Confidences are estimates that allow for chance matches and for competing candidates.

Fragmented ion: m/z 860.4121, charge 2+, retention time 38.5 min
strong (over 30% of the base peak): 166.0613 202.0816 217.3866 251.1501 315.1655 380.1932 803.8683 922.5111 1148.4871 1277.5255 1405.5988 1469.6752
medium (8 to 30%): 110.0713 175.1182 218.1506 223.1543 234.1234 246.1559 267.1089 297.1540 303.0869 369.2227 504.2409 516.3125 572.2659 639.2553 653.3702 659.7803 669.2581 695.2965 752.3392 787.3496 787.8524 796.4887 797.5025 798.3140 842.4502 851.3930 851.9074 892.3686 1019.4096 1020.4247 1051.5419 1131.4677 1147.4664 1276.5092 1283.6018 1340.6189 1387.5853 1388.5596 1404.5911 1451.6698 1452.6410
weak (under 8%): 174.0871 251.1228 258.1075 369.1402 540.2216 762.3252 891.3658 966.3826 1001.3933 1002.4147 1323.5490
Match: IHEGCEEPATHNALAK
Assignment confidence: 99%
Calculated monoisotopic mass: 1718.8046 Da
Explained intensity: 45%
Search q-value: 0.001
Precursor neutral mass: 1718.810 Da
Order taken from the database: P8-A9
Labelled peaks:
| m/z | ion |
|---|---|
| 218.1506 | y2 |
| 516.3125 | y5 |
| 653.3702 | y6 |
| 922.5111 | y9 |
| 1051.5419 | y10 |
| 1283.6018 | y12 |
| 1340.6189 | y13 |
| 1469.6752 | y14 |
| 803.8683 | y15^2 |
| 251.1501 | b2 |
| 380.1932 | b3 |
| 540.2216 | b5 |
| 669.2581 | b6 |
| 798.3140 | b7 |
| 966.3826 | b9 |
| 659.7803 | b12^2 |
| 695.2965 | b13^2 |
| 787.3496 | b15^2 |
| 1451.6698 | y14-18 |
| 1452.6410 | y14-17 |
| 223.1543 | a2 |
| 851.3930 | parent-18^2 |
| 851.9074 | parent-17^2 |
| 267.1089 | internal-HE |
| 110.0713 | H immonium |
| 787.8524 | b15^2 13C |

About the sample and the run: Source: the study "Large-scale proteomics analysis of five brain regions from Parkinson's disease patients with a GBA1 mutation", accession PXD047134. Taxonomy: Homo sapiens. Sample conditions: material: brain tissue; clinical group: idiopathic Parkinson's disease. Digested with trypsin. These are HCD spectra acquired on Q Exactive HF.